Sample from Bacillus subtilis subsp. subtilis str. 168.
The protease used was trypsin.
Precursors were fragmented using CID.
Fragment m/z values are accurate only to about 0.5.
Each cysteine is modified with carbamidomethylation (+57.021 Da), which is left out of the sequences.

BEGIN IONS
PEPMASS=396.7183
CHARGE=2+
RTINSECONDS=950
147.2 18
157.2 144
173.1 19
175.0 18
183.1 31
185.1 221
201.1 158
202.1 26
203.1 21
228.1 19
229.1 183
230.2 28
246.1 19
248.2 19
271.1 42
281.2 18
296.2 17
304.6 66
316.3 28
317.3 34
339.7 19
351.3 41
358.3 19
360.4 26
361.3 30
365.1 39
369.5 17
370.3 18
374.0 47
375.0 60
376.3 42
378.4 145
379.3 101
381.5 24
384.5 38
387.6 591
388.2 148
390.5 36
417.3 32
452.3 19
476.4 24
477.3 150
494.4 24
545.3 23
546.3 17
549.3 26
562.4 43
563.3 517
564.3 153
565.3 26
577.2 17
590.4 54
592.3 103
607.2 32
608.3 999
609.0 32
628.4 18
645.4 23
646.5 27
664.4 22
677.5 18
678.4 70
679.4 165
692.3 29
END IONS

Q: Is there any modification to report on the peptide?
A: Nope.

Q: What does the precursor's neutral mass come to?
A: 791.422 Da, calculated as (m/z − 1.00728) × 2.

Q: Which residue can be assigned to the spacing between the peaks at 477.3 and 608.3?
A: Delta = 131.0; match: methionine (M) (residue mass 131.0).

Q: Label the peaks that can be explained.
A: 147.2 -> y1, 157.2 -> a2, 185.1 -> b2, 248.2 -> y2, 376.3 -> y3, 387.6 -> parent-H2O++, 417.3 -> b4, 477.3 -> y4, 545.3 -> b5, 608.3 -> y5, 646.5 -> b6, 679.4 -> y6

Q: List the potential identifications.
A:
1) LAMTQTK: high, 99%

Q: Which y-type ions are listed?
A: y1, y2, y3, y4, y5 and y6.

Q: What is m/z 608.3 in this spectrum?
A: Peak at m/z 608.3, assigned y5: the last 5 residues (MTQTK), charge 1+.

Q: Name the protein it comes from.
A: Porphobilinogen deaminase (hemC, P16616), residues 14 to 20.